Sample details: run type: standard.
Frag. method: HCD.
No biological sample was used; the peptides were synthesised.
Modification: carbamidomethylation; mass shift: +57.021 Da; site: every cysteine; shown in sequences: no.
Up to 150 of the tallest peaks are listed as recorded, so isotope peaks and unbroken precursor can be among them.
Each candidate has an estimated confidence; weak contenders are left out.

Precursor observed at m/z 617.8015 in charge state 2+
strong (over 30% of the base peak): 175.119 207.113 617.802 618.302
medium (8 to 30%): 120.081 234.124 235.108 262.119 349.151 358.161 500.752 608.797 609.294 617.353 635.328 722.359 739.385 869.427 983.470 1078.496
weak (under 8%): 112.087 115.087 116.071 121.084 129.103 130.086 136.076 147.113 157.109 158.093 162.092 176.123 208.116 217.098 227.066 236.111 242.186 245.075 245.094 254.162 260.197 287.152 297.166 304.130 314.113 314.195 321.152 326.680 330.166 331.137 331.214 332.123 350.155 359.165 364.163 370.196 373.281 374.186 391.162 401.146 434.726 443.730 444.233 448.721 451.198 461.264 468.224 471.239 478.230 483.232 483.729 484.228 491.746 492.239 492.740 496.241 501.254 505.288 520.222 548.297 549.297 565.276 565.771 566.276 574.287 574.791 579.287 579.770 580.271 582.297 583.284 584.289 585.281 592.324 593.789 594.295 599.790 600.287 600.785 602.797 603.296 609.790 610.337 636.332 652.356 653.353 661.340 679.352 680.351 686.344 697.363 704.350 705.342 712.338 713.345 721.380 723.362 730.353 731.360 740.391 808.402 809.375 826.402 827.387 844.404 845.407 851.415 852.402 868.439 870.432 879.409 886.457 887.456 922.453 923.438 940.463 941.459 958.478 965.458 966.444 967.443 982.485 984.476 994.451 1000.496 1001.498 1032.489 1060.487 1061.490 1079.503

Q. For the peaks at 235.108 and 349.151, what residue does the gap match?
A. The two peaks differ by 114.043; this matches asparagine (N), residue mass 114.043.

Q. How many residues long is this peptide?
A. 10 residues long.

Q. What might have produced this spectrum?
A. SFNFSSSFRR
Estimated probability: 99%
Alternatives: none

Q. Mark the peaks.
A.
- 112.09: imm R-NH3
- 120.08: imm F
- 121.08: imm F 13C
- 157.11: y1-H2O
- 158.09: y1-NH3
- 175.12: y1
- 176.12: y1 13C
- 207.11: a2
- 208.12: a2 13C
- 217.10: b2-H2O
- 234.12: int. FN-CO
- 235.11: b2
- 236.11: b2 13C
- 262.12: int. FN
- 314.20: y2-NH3
- 326.68: y5++
- 331.14: b3-H2O
- 332.12: b3-NH3
- 349.15: b3
- 350.16: b3 13C
- 370.20: y6++
- 434.73: y7-H2O++
- 443.73: y7++
- 444.23: y7++ 13C
- 461.26: y3-NH3
- 491.75: y8-H2O++
- 492.24: y8-NH3++
- 492.74: y8-NH3++ 13C
- 500.75: y8++
- 501.25: y8++ 13C
- 548.30: y4-NH3
- 549.30: y4-NH3 13C
- 565.28: y9-H2O++
- 574.29: y9++
- 574.79: y9++ 13C
- 608.80: p-H2O++
- 609.29: p-H2O++ 13C
- 617.80: p++
- 618.30: p++ 13C
- 635.33: y5-NH3
- 636.33: y5-NH3 13C
- 652.36: y5
- 653.35: y5 13C
- 721.38: y6-H2O
- 722.36: y6-NH3
- 723.36: y6-NH3 13C
- 739.39: y6
- 740.39: y6 13C
- 868.44: y7-H2O
- 869.43: y7-NH3
- 870.43: y7-NH3 13C
- 886.46: y7
- 887.46: y7 13C
- 982.49: y8-H2O
- 983.47: y8-NH3
- 984.48: y8-NH3 13C
- 1000.50: y8
- 1001.50: y8 13C
- 1032.49: a9
- 1060.49: b9
- 1061.49: b9 13C

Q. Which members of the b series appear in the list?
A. b2, b3 and b9.

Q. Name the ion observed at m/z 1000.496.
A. Peak m/z 1000.496 -> y8: the last 8 residues (NFSSSFRR), charge 1+.